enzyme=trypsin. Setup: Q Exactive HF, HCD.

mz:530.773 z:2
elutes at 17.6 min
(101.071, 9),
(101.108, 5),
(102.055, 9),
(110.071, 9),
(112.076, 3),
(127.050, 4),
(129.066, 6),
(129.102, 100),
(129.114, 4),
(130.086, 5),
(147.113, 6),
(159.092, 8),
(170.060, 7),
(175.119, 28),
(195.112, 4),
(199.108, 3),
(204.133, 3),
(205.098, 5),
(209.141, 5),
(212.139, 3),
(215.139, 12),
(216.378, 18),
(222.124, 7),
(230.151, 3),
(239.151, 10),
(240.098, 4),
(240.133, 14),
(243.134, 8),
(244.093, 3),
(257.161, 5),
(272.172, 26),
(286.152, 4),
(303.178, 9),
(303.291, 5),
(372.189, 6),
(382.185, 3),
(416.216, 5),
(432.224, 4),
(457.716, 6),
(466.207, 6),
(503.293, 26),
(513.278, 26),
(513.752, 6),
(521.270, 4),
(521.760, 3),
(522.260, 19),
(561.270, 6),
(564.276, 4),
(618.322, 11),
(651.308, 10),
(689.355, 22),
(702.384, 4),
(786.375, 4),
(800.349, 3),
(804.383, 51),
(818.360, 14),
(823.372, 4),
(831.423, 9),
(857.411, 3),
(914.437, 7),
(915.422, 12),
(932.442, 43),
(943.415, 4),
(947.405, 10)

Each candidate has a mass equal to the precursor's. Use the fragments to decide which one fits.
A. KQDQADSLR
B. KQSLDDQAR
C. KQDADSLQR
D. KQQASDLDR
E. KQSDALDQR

Select C (KQDADSLQR). A count of matched b and y ions gives 6 for A, 4 for B, 9 for C, 4 for D and 5 for E.

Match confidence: 99%
Assigned peaks:
175.119 y1
303.178 y2
503.293 y4
618.322 y5
689.355 y6
804.383 y7
932.442 y8
257.161 b2
372.189 b3
286.152 y2-17
786.375 y7-18
914.437 y8-18
915.422 y8-17
457.716 y8-18(2+)
239.151 b2-18
240.133 b2-17
101.108 a1
521.760 precursor-18(2+)
522.260 precursor-17(2+)
244.093 internal QD
101.071 imm(Q)
129.114 imm(R)